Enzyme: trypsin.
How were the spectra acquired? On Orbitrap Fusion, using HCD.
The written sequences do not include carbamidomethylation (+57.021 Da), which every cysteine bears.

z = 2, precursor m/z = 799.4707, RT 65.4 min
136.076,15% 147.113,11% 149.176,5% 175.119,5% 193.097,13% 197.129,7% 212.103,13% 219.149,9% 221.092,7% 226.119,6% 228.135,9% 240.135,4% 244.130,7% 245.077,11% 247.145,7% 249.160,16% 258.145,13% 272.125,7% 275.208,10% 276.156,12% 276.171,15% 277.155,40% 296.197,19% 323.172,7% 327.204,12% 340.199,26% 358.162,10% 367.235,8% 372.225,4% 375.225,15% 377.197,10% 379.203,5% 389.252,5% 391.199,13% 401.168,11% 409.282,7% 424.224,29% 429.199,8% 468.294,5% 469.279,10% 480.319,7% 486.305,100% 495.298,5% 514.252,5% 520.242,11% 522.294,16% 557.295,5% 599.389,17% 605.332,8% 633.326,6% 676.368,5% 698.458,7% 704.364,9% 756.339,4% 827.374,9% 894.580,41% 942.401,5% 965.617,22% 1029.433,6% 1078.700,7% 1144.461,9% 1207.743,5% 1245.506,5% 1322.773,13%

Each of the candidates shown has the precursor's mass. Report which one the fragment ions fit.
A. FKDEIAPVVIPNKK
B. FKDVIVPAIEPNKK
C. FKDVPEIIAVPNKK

A

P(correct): 0.99
Annotated peaks:
ion	m/z
y4	486.305
y8	894.580
internal PNK	340.199
y9	965.617
internal PVV	296.197
y5	599.389
b2	276.171
y12	1322.773
b3	391.199
y1	147.113
b4	520.242
y2	275.208
internal DEI	358.162
y4-NH3	469.279
b6	704.364
internal APVV	367.235
internal DEIA	429.199
a5	605.332
y10	1078.700
internal PVVI	409.282
y6	698.458
b5	633.326
y3	389.252
y11	1207.743
a6	676.368
y4-H2O	468.294
y3-NH3	372.225